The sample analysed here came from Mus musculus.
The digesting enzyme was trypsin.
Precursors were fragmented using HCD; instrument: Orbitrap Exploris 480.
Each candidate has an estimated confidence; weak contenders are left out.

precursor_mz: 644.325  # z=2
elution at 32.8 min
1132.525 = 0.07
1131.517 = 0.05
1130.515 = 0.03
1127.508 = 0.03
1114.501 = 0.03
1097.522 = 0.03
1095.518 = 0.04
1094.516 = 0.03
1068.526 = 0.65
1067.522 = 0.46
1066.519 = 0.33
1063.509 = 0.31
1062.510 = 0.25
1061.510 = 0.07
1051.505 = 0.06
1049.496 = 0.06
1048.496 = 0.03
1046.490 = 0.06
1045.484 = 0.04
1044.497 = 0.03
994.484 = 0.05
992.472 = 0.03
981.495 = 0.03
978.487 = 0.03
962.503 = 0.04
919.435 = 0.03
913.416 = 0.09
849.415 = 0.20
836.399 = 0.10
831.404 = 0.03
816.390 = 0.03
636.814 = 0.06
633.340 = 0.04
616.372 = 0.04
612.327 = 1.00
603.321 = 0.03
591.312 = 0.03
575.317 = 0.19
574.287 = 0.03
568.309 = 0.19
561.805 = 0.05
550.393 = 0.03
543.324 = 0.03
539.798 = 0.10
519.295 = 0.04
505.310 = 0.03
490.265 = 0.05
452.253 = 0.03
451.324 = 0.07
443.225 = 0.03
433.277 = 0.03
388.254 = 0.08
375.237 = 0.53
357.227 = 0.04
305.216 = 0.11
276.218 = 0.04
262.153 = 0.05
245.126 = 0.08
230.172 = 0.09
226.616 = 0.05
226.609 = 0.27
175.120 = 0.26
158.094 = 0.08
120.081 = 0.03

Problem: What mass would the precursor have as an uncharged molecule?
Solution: With 1.00728 as the proton mass, (m/z − 1.00728) × 2 = 1286.635 Da.

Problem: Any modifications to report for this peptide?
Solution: Yes. To be listed: a TMTpro tag on the N-terminus and oxidation on M1.

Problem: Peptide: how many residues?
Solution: Peptide length = 8 residues.

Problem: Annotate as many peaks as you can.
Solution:
mz,ion
158.09,y1-NH3
175.12,y1
245.13,y2-NH3
262.15,y2
305.22,whole tag
357.23,y3-H2O
375.24,y3
452.25,b1
490.27,y4
519.30,b2-CH4SO
574.29,y5-NH3
591.31,y5
612.33,precursor-CH4SO++
633.34,b3-CH4SO
836.40,y7
849.42,b5-CH4SO
913.42,b5
962.50,b6-CH4SO
1095.52,b7-H2O

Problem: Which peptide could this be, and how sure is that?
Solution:
1. (+304.21)-M(+15.99)MNTDLSR, almost certain, 99%

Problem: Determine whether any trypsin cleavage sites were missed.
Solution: No missed cleavages.

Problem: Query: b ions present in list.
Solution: b1 and b5.